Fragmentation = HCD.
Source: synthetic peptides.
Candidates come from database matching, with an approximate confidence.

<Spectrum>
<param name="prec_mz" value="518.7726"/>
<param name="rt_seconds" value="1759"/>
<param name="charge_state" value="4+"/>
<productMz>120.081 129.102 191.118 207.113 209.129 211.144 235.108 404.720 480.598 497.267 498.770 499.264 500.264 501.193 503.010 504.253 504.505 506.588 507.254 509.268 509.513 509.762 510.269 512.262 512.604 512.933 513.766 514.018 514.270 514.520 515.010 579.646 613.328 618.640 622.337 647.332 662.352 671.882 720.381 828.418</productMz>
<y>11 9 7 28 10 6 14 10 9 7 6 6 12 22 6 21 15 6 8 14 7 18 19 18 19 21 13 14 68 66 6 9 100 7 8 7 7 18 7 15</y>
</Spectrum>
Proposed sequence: SFTFRSGLIGHQAVHTGEK
Est. probability: 60%
Measured neutral mass: 2071.061 Da
Assignments:
imm. F: 120.08
y1-H2O: 129.10
a2: 207.11
b2: 235.11
precursor-H2O++++: 514.27
precursor-NH3++++: 514.52
y16+++: 579.65
y17+++: 613.33
y18+++: 662.35